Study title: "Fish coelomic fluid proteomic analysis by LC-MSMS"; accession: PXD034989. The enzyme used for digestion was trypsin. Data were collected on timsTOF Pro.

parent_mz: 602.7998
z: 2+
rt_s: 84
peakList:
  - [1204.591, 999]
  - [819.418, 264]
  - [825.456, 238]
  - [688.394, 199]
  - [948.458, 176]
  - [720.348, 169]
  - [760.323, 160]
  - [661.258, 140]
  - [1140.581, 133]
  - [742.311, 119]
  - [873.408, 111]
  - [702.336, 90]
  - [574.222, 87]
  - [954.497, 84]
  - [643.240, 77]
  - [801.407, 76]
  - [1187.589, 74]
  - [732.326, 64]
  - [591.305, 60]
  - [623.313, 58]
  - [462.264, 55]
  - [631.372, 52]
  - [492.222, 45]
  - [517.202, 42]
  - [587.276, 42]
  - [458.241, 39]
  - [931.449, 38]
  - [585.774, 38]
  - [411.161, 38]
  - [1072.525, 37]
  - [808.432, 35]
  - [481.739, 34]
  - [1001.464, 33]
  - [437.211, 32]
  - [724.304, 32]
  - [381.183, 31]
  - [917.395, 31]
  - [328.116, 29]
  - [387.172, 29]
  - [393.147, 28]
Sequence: SYEHGSVIQGK
Posterior probability: 0.99
Modified residues: none
Calculated monoisotopic mass: 1203.5884 Da
Share of listed intensity explained: 61%
Cleavages seen: 8 of 10
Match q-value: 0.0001
From protein: Alpha-2-macroglobulin (LOC113115116, A0A6P6QYB1)
Protein positions: 355-365
What each peak is: 1204.591 = p | 825.456 = y8 | 688.394 = y7 | 760.323 = b7 | 661.258 = b6 | 742.311 = b7-18 | 873.408 = b8 | 574.222 = b5 | 954.497 = y9 | 643.240 = b6-18 | 732.326 = a7 | 631.372 = y6 | 517.202 = b4 | 411.161 = int. EHGS | 808.432 = y8-17 | 1001.464 = b9 | 437.211 = b8(2+)